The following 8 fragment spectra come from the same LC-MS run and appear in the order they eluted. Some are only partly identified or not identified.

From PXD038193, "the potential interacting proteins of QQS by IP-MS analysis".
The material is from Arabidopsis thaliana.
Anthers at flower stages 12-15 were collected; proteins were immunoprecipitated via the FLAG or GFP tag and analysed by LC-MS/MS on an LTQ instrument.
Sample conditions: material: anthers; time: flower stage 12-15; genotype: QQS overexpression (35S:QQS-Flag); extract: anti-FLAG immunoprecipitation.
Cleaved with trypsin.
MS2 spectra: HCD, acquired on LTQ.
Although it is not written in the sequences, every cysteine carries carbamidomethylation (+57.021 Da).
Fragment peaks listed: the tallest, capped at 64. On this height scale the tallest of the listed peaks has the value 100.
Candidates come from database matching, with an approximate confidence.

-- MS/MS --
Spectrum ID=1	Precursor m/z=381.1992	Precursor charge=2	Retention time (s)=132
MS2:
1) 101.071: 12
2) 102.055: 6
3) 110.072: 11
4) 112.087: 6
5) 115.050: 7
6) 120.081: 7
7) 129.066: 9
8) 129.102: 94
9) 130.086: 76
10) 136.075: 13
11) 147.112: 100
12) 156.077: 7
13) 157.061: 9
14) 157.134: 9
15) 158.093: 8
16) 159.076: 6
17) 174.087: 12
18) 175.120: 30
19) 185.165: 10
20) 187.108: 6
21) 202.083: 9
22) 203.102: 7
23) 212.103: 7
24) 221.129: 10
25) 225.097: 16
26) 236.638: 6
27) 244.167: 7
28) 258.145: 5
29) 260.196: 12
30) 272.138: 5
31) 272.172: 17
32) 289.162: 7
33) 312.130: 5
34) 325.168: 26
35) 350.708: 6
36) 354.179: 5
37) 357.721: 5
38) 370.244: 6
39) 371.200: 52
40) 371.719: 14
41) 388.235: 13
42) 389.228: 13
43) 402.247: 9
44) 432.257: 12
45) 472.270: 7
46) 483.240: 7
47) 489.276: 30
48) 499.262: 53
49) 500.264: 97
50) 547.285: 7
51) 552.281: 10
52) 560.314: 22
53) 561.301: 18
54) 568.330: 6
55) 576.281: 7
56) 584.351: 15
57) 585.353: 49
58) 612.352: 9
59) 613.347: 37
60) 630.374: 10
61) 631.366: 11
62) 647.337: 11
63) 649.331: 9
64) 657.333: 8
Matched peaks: 112.087 [immonium R-NH3], 158.093 [y1-NH3], 174.087 [a2], 175.120 [y1], 202.083 [b2], 272.138 [y2-NH3], 289.162 [y2], 402.247 [y3], 489.276 [y4], 560.314 [y5], 647.337 [y6]
Candidate: NSASLNR
Probability correct: 90%
Modifications: none | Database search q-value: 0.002 | Neutral mass: 760.384 Da | Termini: one end was not made by the enzyme

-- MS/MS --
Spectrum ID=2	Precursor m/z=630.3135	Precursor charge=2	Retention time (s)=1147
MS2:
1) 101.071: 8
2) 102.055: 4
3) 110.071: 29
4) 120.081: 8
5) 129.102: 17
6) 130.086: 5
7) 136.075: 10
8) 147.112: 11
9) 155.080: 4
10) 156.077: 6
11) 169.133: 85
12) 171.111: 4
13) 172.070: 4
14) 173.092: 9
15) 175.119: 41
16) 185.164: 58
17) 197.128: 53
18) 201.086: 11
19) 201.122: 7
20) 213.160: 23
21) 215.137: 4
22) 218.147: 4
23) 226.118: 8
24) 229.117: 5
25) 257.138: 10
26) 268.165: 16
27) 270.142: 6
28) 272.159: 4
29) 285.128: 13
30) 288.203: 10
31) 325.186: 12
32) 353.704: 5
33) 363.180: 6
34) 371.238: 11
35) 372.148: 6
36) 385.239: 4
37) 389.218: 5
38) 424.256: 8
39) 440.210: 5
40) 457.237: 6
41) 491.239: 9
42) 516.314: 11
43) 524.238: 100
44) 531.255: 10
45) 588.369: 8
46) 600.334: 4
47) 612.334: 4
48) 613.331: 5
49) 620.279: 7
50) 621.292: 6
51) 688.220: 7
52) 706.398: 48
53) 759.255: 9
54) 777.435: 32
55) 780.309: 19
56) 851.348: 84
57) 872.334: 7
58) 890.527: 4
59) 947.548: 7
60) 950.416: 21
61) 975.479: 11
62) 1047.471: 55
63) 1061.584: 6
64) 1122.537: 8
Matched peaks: 101.071 [immonium Q], 102.055 [immonium E], 169.133 [VP-CO internal], 171.111 [VA internal], 175.119 [y1], 185.164 [a2], 197.128 [VP internal], 213.160 [b2], 268.165 [PVA internal], 363.180 [y3], 491.239 [y4], 524.238 [y9(2+)], 620.279 [y5], 780.309 [y6], 851.348 [y7], 950.416 [y8], 1047.471 [y9]
Candidate: IVPVACEQGMR
Probability correct: 99%
Modifications: only the fixed ones | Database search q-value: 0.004 | Neutral mass: 1258.612 Da | Termini: one end was not made by the enzyme

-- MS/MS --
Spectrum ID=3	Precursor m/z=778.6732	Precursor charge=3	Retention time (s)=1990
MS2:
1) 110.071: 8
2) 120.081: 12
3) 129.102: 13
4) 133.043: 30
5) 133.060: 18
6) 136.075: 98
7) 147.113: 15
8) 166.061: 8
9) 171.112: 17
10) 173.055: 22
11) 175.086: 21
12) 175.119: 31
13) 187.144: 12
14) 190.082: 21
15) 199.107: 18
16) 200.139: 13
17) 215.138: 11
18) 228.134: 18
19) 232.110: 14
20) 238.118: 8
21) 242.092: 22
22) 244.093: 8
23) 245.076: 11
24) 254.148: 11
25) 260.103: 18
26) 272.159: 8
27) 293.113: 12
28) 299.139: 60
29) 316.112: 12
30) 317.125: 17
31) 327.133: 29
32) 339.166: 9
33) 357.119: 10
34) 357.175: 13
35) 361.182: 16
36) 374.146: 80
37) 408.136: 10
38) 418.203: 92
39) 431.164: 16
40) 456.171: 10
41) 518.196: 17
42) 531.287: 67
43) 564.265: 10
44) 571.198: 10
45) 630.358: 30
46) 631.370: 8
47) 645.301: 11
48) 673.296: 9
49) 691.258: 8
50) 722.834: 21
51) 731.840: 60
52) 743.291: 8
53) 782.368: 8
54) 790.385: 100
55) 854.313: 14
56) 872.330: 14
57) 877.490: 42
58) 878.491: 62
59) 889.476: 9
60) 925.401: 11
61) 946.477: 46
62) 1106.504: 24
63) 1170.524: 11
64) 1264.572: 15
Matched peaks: 133.043 [immonium C(cam)], 136.075 [immonium Y], 171.112 [LG internal], 175.119 [y1], 199.107 [TP internal], 228.134 [LGG internal], 244.093 [GGE internal], 245.076 [ED internal], 293.113 [YE internal], 299.139 [a2], 316.112 [DEA internal], 317.125 [CGV internal], 327.133 [b2], 357.175 [TPTG internal], 361.182 [y3], 408.136 [YED internal], 418.203 [y4], 456.171 [b3], 531.287 [y5], 571.198 [b4], 630.358 [y6], 722.834 [y14-H2O(2+)], 731.840 [y14(2+)], 782.368 [y15(2+)], 790.385 [y7], 854.313 [b7-H2O], 872.330 [b7], 946.477 [y9], 1106.504 [y10], 1264.572 [y12]
Candidate: YYEDEATPTGTCGVCVLGGER
Probability correct: 99%
Modifications: only the fixed ones | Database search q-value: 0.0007 | Neutral mass: 2332.998 Da | Termini: one end was not made by the enzyme

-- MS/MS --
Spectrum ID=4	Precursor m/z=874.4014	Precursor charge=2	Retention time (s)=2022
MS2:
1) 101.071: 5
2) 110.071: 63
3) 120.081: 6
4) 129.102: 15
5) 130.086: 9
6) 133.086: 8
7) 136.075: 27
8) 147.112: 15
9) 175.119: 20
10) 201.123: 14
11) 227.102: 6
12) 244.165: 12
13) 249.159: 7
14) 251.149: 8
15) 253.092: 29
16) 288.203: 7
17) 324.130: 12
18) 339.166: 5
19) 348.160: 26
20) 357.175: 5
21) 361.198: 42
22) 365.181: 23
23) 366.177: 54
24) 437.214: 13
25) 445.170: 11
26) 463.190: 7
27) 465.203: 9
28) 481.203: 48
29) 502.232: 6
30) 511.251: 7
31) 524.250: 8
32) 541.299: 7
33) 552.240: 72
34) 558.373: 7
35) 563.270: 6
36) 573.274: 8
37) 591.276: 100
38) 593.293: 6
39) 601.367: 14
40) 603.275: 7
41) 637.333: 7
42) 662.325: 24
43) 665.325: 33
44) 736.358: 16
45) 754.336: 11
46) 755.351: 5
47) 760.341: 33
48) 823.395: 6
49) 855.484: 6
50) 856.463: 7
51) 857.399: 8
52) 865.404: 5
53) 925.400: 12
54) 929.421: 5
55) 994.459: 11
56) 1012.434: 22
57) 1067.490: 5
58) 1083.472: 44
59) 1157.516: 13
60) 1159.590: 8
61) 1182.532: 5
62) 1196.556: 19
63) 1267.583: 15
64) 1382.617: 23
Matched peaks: 110.071 [immonium H], 129.102 [y1-H2O], 130.086 [y1-NH3], 136.075 [immonium Y], 147.112 [y1], 201.123 [a2], 227.102 [PE internal], 251.149 [LH internal], 253.092 [HD internal], 324.130 [HDA internal], 365.181 [y2], 366.177 [b3], 437.214 [LHDA internal], 445.170 [PEW(+31.99) internal], 463.190 [b4-H2O], 481.203 [b4], 552.240 [b5], 591.276 [y4], 637.333 [a6], 665.325 [b6], 736.358 [b7], 754.336 [y5], 760.341 [y13(2+)], 823.395 [b8], 925.400 [y7], 994.459 [b10], 1012.434 [y8], 1083.472 [y9], 1157.516 [b11], 1196.556 [y10], 1267.583 [y11], 1382.617 [y12]
Candidate: DLHDAIASGNYPEW(+31.99)K
Probability correct: 90%
Modifications: dioxidation on W14 | Neutral mass: 1746.788 Da

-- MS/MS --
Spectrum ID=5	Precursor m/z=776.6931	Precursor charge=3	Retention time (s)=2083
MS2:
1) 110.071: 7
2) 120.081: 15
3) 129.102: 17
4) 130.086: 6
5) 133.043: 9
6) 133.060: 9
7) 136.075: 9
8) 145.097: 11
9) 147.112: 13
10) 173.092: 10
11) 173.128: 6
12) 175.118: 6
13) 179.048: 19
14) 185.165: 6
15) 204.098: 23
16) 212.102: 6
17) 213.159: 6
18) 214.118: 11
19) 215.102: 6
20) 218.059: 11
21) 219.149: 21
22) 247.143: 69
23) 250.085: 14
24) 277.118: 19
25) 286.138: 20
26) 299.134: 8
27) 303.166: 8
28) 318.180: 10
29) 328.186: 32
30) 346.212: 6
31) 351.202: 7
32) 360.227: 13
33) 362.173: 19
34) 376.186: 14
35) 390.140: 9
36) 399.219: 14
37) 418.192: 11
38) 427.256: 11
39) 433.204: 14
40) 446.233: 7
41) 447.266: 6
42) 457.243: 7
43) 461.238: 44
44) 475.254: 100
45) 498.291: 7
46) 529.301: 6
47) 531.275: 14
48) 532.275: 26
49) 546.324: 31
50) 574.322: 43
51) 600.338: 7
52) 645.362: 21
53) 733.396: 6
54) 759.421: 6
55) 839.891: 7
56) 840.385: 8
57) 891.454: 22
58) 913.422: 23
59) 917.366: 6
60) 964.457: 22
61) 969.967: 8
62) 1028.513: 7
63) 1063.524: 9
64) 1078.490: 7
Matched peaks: 110.071 [immonium H], 120.081 [immonium F], 129.102 [y1-H2O], 130.086 [y1-NH3], 133.043 [immonium C(cam)], 136.075 [immonium Y], 145.097 [a2], 147.112 [y1], 173.092 [b2], 212.102 [b3-H2O], 351.202 [y3], 390.140 [b4], 446.233 [y9(2+)], 839.891 [y15(2+)], 840.385 [y15(2+) M+1], 891.454 [y9], 913.422 [y16(2+)], 969.967 [y17(2+)], 1028.513 [y10], 1078.490 [y19(2+)]
Candidate: ATGCIFEYDDKHPEGSGIGFK
Probability correct: 90%
Modifications: only the fixed ones | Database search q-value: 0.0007 | Neutral mass: 2327.057 Da | Termini: one end was not made by the enzyme

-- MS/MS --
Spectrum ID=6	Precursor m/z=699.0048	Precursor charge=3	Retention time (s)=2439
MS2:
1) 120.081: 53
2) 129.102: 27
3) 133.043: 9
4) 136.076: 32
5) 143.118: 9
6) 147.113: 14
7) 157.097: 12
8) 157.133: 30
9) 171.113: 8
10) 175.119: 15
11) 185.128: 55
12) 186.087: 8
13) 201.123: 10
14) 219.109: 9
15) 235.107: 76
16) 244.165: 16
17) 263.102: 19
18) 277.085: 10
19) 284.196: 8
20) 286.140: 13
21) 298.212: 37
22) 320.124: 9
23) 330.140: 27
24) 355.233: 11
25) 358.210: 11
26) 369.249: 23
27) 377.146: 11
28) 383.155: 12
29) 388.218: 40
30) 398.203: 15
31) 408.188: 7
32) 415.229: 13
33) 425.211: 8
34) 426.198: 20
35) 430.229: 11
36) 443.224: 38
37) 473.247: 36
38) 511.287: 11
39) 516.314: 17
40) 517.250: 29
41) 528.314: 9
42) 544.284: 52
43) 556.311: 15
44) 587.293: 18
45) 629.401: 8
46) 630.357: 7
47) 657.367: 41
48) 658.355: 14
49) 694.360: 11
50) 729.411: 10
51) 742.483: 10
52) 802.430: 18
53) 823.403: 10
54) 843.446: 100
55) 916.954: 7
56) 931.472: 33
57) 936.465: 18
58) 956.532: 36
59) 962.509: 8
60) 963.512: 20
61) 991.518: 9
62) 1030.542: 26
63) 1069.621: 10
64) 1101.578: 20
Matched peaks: 120.081 [immonium F], 129.102 [y1-H2O], 147.113 [y1], 235.107 [a2], 263.102 [b2], 320.124 [b3], 377.146 [b4], 388.218 [y4], 516.314 [y5], 629.401 [y6], 742.483 [y7], 916.954 [y18(2+)]
Candidate: DFGGFDGEDDQAVLLKPGSK
Probability correct: 90%
Modifications: none | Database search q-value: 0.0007 | Neutral mass: 2093.993 Da

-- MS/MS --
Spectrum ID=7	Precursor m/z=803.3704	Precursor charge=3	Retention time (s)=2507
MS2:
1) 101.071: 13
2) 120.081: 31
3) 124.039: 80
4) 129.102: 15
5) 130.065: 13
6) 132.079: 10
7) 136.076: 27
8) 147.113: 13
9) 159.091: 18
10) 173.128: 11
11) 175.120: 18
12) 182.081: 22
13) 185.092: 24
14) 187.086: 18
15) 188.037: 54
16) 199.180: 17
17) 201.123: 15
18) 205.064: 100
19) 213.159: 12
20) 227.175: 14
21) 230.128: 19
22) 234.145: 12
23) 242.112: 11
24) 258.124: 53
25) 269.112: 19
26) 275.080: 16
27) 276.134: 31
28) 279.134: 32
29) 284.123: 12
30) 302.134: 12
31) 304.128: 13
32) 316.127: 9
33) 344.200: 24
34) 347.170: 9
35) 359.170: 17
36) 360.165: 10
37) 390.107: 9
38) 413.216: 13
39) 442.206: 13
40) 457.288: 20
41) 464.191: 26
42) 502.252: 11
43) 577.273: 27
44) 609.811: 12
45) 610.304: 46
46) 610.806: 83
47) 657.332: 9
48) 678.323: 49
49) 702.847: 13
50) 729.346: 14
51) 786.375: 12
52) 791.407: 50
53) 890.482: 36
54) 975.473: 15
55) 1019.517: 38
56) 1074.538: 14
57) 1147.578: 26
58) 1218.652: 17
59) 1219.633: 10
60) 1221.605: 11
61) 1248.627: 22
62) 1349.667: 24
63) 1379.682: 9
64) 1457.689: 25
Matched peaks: 101.071 [immonium Q], 120.081 [immonium F], 136.076 [immonium Y], 182.081 [y1], 205.064 [b2], 269.112 [y2], 276.134 [a3], 304.128 [b3], 729.346 [y14(2+)], 1457.689 [y14]
Candidate: GM(+15.99)VDSVFQAPMGTGTHHAVLSSY
Probability correct: 55%
Other contenders: anything else, 45%
Neutral mass: 2407.089 Da

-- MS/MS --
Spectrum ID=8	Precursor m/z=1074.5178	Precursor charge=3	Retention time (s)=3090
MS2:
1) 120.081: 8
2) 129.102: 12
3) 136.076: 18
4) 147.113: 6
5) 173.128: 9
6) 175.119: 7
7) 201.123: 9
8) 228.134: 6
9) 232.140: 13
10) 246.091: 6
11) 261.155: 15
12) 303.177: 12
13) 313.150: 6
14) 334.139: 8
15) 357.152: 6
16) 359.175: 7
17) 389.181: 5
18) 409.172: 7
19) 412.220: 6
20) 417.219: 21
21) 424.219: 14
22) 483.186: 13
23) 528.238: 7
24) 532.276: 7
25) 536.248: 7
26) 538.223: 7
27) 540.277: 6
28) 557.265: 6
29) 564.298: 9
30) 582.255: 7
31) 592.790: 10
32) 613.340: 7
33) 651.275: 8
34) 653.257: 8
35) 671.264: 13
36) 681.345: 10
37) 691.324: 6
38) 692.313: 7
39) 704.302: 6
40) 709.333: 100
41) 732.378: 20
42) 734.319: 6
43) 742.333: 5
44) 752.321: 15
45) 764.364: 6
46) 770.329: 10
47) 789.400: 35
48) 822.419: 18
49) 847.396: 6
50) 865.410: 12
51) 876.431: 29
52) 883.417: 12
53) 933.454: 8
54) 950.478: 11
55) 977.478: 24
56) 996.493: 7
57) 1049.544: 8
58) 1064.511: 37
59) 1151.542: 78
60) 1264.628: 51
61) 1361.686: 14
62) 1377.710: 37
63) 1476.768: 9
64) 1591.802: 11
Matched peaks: 129.102 [y1-H2O], 136.076 [immonium Y], 147.113 [y1], 173.128 [a2], 201.123 [b2], 261.155 [y2], 313.150 [NPT internal], 357.152 [NNQ internal], 359.175 [LMN internal], 412.220 [PTNV internal], 417.219 [ATLM internal], 424.219 [y3], 540.277 [PTNVQ internal], 557.265 [b5], 681.345 [y12(2+)], 692.313 [y6-NH3], 704.302 [b6], 709.333 [y6], 822.419 [y7], 933.454 [y8-NH3], 950.478 [y8], 1049.544 [y9], 1264.628 [y11], 1361.686 [y12]
Candidate: TVNNQM(+15.99)VNATLMNIADNPTNVQLPGMYNK
Probability correct: 85%
Other contenders: anything else, 15%
Modifications: oxidation on M6 | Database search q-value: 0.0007 | Neutral mass: 3220.532 Da | Termini: one end was not made by the enzyme